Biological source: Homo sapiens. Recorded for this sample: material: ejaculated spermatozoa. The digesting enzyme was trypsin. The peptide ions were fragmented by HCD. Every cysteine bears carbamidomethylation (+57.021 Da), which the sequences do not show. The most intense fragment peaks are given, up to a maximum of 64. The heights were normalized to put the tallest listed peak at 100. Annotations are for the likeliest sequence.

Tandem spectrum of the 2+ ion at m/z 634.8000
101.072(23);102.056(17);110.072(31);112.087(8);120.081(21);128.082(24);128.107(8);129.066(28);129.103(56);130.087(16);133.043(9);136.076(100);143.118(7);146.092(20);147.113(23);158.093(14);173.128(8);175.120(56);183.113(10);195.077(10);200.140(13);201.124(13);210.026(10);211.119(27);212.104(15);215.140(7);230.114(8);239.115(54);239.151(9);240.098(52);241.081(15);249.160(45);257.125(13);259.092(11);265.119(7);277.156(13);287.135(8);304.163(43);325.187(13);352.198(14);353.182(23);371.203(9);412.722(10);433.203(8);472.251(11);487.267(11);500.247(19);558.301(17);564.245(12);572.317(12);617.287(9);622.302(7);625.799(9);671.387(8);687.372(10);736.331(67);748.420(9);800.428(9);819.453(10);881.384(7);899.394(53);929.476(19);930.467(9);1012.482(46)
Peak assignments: 175.120 = y1 +R, 304.163 = y2 +E, 433.203 = y3 +E, 564.245 = y4 +M, 736.331 = y6 +TA, 899.394 = y7 +Y, 1012.482 = y8 +L, 257.125 = b2 +QQ, 158.093 = y1-NH3, 287.135 = y2-NH3, 881.384 = y7-H2O, 239.115 = b2-H2O, 240.098 = b2-NH3, 352.198 = b3-H2O, 353.182 = b3-NH3, 101.072 = a1, 625.799 = parent-H2O 2+, 241.081 = int. EE-H2O, 249.160 = int. LY-CO, 259.092 = int. EE, 265.119 = int. YT, 277.156 = int. LY, 102.056 = E immonium, 112.087 = R-NH3 immonium, 136.076 = Y immonium
Peptide: QQLYTAMEER, 0.99
Theoretical neutral mass: 1267.5867 Da
Mass error: -1.0 ppm
Organism: Homo sapiens
Precursor neutral mass: 1267.585 Da
Order not fixed by the main ion series: T5-A6